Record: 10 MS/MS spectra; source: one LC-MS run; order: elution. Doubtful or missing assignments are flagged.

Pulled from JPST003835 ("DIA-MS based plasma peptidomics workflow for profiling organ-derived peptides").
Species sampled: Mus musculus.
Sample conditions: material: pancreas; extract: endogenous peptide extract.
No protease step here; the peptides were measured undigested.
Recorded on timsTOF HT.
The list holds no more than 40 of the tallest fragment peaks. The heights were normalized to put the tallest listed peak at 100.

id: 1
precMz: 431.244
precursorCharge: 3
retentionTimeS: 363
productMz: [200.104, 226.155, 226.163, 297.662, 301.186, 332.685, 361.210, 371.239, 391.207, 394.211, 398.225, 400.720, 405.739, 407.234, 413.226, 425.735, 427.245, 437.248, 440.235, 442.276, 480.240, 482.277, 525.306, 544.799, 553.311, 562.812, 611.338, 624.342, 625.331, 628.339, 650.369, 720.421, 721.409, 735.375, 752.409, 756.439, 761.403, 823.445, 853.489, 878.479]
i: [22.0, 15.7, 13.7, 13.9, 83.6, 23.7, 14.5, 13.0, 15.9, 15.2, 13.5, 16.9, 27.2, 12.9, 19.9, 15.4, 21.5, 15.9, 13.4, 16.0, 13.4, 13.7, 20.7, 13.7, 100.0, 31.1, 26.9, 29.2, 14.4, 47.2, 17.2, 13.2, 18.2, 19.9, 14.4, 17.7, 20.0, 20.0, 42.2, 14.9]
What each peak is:
553.311  internal-PKGAQA
301.186  y_3
628.339  y_7
853.489  y_9
427.245  y_9++
721.409  b_8
756.439  y_8
361.210  b_8++
544.799  b_12++
Rank 1: APAQAPKGAQAPKG (confidence 0.90)
Elemental formula: C56H94N18O17
Calculated mass: 1290.7044 Da
Backbone bonds with an ion: 6 of 13
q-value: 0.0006
Source protein: Large ribosomal subunit protein eL29 (Rpl29, P47915)
Protein positions: 139-152
Stretches of unproven order: A1-A5, A9-A11, K13-G14

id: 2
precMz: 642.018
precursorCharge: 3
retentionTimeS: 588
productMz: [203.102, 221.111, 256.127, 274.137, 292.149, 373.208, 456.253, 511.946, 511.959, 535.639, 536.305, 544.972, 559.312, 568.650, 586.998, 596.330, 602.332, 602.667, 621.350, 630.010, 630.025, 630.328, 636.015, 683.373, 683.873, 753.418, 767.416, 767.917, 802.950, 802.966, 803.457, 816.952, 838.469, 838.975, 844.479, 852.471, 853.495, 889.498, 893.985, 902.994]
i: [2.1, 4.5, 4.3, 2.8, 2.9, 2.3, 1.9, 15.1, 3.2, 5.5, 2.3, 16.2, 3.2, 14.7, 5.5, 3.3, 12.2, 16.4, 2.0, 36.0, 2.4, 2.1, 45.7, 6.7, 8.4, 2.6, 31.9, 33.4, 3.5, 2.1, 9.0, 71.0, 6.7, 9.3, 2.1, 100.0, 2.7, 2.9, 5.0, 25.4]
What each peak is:
852.471  b_16++
816.952  b_15++
636.015  parent-H2O+++
767.917  b_14++ 13C
767.416  b_14++
902.994  b_17++
683.873  b_12++ 13C
683.373  b_12++
893.985  b_17-H2O++
221.111  y_2
559.312  y_6
292.149  y_3
274.137  y_3-H2O
373.208  y_4-H2O
203.102  y_2-H2O
Rank 1: THTRVSVQRTQAPAVATT (confidence 0.90)
Elemental formula: C80H138N28O27
Calculated mass: 1923.0286 Da
Backbone bonds with an ion: 5 of 17
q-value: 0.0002
Source protein: Small ribosomal subunit protein uS5 (Rps2, P25444)
Protein positions: 276-293
Stretches of unproven order: T1-A12, P13-A14

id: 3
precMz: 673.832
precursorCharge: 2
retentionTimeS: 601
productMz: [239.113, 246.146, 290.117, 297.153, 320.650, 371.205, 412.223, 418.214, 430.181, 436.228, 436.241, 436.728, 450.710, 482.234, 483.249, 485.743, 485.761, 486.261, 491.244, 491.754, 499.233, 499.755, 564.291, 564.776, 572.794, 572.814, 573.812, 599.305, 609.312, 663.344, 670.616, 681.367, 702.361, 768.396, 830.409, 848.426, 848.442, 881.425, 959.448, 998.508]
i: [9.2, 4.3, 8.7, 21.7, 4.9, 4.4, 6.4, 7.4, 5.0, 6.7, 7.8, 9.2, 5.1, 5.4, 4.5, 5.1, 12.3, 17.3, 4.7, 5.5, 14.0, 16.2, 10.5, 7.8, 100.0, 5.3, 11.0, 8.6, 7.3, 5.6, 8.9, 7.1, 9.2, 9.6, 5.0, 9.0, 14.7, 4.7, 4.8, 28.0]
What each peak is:
572.794  y_11++
297.153  internal-PAQ
499.233  b_5
564.291  y_11-NH3++
848.426  y_8
290.117  internal-ASM
599.305  y_12-H2O++
418.214  internal-KASM
663.344  y_6
482.234  internal-PAQGQ
485.743  b_10++
830.409  y_8-H2O
959.448  y_9-NH3
246.146  y_2
Rank 1: MAPAQGQKASMVQ (confidence 0.90)
Elemental formula: C55H95N17O18S2
Calculated mass: 1345.6482 Da
Backbone bonds with an ion: 5 of 12
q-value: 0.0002
Source protein: Ribosome-binding protein 1 (Rrbp1, Q99PL5)
Protein positions: 805-817
Stretches of unproven order: M1-A2, P3-Q5, G6-Q7, K8-S10, V12-Q13

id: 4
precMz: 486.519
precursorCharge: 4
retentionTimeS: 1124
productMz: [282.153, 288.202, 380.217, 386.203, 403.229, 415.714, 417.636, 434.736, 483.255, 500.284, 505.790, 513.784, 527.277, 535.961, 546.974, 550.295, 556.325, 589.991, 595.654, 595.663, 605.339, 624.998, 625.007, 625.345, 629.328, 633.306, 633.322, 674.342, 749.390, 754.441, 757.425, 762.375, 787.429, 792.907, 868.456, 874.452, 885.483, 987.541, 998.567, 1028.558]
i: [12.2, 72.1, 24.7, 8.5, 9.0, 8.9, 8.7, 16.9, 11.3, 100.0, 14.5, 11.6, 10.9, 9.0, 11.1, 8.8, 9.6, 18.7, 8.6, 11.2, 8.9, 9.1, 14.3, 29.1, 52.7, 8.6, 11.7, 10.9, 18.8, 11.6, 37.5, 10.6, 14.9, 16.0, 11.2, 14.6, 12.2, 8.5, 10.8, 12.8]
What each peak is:
500.284  y_4
288.202  y_2
629.328  y_5
757.425  y_6
434.736  y_7-NH3++
885.483  y_7
483.255  y_4-NH3
595.663  y_14+++
868.456  y_7-NH3
998.567  y_8
556.325  y_9++
403.229  y_3
386.203  y_3-NH3
Rank 1: ASFQRNQLLQKEPDLR (confidence 0.99)
Elemental formula: C84H139N27O26
Calculated mass: 1942.0385 Da
Backbone bonds with an ion: 9 of 15
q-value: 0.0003
Source protein: Secretogranin-2 (Scg2, Q03517)
Protein positions: 28-43
Stretches of unproven order: A1-S2, F3-Q7, L15-R16

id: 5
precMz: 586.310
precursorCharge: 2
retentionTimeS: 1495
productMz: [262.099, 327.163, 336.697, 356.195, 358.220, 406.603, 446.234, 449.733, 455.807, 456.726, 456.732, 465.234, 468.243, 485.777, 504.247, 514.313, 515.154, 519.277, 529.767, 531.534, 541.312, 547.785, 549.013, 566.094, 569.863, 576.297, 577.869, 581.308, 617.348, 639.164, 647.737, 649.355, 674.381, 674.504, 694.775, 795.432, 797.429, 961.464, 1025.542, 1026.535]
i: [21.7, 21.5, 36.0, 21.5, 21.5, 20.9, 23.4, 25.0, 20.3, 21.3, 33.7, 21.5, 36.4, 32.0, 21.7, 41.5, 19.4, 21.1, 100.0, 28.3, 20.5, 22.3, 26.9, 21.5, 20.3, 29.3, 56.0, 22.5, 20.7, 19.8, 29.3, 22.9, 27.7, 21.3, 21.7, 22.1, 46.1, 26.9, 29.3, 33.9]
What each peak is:
529.767  y_9++
797.429  b_7
514.313  b_4
1025.542  b_9
961.464  y_8
262.099  y_2
Rank 1: LPFRPEGLDQ (confidence 0.99)
Elemental formula: C53H82N14O16
Calculated mass: 1170.6033 Da
Backbone bonds with an ion: 6 of 9
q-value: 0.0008
Source protein: Peptide YY (Pyy, Q9EPS2)
Protein positions: 88-97
Stretches of unproven order: F3-R4, P5-G7

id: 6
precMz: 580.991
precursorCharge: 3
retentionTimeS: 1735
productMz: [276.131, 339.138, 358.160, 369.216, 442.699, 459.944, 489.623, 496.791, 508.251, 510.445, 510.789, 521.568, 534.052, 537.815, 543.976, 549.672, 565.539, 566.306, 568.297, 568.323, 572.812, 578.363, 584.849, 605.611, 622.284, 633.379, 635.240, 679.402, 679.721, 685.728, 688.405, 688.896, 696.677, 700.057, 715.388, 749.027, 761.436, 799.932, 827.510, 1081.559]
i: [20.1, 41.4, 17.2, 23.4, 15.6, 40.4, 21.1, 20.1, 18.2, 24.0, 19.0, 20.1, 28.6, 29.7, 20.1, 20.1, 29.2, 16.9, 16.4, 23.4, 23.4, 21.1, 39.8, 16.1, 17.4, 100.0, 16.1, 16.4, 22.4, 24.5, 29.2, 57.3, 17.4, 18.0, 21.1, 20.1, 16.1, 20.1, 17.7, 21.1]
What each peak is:
633.379  y_11++
688.896  y_12-NH3++
584.849  y_10++
688.405  y_12-H2O++
827.510  y_7
358.160  internal-VEE
568.297  internal-PLVEE
Rank 1: AEFQPLVEEPKNLVK (confidence 0.60) / something unlisted (confidence 0.40)

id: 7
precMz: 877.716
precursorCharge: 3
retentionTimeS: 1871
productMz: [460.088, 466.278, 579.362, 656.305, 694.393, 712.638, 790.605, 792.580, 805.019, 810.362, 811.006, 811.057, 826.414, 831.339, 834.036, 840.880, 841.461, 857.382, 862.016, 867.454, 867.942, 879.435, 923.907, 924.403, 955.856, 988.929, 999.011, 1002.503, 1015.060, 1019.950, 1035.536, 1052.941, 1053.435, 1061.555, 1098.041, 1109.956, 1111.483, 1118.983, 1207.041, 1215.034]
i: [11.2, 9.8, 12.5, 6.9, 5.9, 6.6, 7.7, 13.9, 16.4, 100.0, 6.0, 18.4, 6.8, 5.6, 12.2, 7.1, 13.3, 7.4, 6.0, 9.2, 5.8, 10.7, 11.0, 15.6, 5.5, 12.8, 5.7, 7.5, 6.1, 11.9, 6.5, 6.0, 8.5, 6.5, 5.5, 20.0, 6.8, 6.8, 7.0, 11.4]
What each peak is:
810.362  y_20+++
1109.956  y_18++
924.403  y_15++ 13C
841.461  y_6
579.362  y_4
834.036  y_21+++
1215.034  y_20++
923.907  y_15++
466.278  y_3
1053.435  y_17++ 13C
857.382  y_14-H2O++
656.305  b_6
1052.941  y_17++
694.393  y_5
Rank 1: MAPLNEEDDEDEDSTVFDIKYR (confidence 0.90)
Elemental formula: C111H167N27O45S
Calculated mass: 2630.1330 Da
Backbone bonds with an ion: 10 of 21
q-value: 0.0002
Source protein: Membrane protein FAM174B (Fam174b, Q8K064)
Protein positions: 132-153
Stretches of unproven order: P3-L4, D8-V16, K20-R22

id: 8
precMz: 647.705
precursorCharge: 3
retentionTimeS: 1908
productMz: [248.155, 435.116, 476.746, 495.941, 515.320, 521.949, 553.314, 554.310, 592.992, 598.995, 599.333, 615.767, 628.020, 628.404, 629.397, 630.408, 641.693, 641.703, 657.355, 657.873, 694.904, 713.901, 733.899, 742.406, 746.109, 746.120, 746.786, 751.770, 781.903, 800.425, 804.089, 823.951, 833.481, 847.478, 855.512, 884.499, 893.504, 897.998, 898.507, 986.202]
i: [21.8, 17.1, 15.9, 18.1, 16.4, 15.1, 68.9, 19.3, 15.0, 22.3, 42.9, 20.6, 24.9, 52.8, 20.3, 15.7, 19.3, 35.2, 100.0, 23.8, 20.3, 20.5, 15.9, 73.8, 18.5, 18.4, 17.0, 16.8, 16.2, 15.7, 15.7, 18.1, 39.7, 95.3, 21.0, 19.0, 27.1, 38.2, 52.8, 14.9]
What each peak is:
657.355  b_11++
847.478  b_15++
742.406  b_13++
553.314  b_5
628.404  y_6
898.507  b_16++ 13C
897.998  b_16++
641.703  parent-H2O+++
713.901  b_12++
694.904  y_12++
884.499  y_16-NH3++
515.320  y_5
733.899  b_13-NH3++
Rank 1: RPAIDYNRVLDLGPITK (confidence 0.90)
Elemental formula: C87H145N25O25
Calculated mass: 1940.0843 Da
Backbone bonds with an ion: 6 of 16
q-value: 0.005
Source protein: Pancreatic secretory granule membrane major glycoprotein GP2 (Gp2, Q9D733)
Protein positions: 480-496
Stretches of unproven order: R1-D5, Y6-D11, P14-I15

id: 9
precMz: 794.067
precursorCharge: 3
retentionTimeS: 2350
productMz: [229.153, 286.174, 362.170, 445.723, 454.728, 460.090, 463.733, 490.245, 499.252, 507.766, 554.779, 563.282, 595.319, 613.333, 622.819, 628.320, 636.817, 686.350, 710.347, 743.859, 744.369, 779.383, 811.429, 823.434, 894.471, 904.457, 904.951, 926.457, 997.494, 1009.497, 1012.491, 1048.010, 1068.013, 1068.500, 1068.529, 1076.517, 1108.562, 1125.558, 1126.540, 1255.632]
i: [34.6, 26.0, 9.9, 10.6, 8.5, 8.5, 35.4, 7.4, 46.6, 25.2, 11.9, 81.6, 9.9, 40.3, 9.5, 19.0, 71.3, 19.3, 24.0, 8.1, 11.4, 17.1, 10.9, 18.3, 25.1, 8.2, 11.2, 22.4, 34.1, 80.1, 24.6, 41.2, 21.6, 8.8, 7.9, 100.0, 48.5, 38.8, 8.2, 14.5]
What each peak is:
1076.517  b_20++
563.282  b_10++
1009.497  y_10
636.817  b_11++
1108.562  y_11
499.252  b_9++
1048.010  b_19++
613.333  b_5
1125.558  b_10
463.733  b_8++
229.153  y_2
997.494  b_9
286.174  y_3
894.471  y_9
1012.491  b_18++
710.347  y_7
926.457  b_8
1068.013  b_20-NH3++
686.350  b_12++
628.320  y_12++
823.434  y_8
779.383  b_14++
1255.632  y_12
554.779  y_11++
904.951  b_16++ 13C
811.429  b_7
362.170  internal-FVD
595.319  b_5-H2O
454.728  b_8-H2O++
904.457  b_16++
743.859  b_13++
490.245  b_9-H2O++
Rank 1: EVRLDPTDAQFVDAIHTDAGPI (confidence 0.99)
Elemental formula: C104H162N28O36
Calculated mass: 2379.1707 Da
Backbone bonds with an ion: 14 of 21
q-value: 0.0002
Source protein: Pancreatic triacylglycerol lipase (Pnlip, Q6P8U6)
Protein positions: 205-226
Stretches of unproven order: E1-D5, P6-T7, T17-D18, P21-I22

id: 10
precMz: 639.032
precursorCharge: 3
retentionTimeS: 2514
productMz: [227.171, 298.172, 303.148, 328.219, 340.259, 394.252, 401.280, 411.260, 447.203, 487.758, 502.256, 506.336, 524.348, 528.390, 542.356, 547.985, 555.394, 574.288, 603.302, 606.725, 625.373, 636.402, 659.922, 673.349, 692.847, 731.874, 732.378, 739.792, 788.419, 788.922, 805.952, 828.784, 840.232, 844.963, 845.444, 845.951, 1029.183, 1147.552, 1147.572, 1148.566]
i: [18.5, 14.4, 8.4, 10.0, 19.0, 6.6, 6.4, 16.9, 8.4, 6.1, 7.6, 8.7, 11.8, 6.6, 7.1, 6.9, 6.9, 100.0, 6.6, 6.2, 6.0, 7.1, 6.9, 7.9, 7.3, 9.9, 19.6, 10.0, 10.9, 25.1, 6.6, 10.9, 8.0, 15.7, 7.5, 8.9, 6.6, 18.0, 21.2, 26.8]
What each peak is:
574.288  y_9++
1148.566  y_9 13C
1147.572  y_9
340.259  b_3
227.171  b_2
844.963  y_14++
788.419  y_13++
731.874  y_12++
447.203  y_3
603.302  y_4
Rank 1: LLILTTIPGLNYRHYQ (confidence 0.90)
Elemental formula: C90H143N23O23
Calculated mass: 1914.0727 Da
Backbone bonds with an ion: 6 of 15
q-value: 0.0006
Source protein: Epididymis-specific alpha-mannosidase (Man2b2, O54782)
Protein positions: 538-553
Stretches of unproven order: T5-I7, P8-Y12, H14-Q16